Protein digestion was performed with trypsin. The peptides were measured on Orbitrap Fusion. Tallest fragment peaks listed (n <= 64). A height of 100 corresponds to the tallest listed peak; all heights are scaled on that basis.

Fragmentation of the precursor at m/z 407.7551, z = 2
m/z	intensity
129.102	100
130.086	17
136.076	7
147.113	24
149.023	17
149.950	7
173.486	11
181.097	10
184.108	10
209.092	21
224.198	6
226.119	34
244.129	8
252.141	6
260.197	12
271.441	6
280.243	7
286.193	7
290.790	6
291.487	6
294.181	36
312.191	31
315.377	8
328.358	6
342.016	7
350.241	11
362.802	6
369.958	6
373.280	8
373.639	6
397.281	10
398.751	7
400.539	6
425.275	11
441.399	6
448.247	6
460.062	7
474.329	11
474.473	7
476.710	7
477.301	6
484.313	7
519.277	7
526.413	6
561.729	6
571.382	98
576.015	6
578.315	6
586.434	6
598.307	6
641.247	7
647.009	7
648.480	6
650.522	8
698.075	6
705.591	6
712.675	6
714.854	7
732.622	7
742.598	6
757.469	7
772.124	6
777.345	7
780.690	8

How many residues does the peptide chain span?
7 residues in total.

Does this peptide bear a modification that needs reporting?
No, there is none to report.

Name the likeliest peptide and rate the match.
DKPTLIK - almost certain

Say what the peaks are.
y1-H2O 129.102
y1-NH3 130.086
y1 147.113
b2-H2O 226.119
b2 244.129
y2 260.197
y5 2+ 286.193
int PTL-H2O 294.181
int PTL 312.191
y6 2+ 350.241
y3 373.280
parent-H2O 2+ 398.751
int PTLI 425.275
y4 474.329
y5 571.382

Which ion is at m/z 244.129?
The ion b2 gives the peak at m/z 244.129; it corresponds to the first 2 residues (DK), charge 1+.

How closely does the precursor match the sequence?
That is an error of -0.4 ppm, since the calculated m/z is 407.7553.

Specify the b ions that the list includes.
b2.

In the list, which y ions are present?
y1, y2, y3, y4, y5 and y6.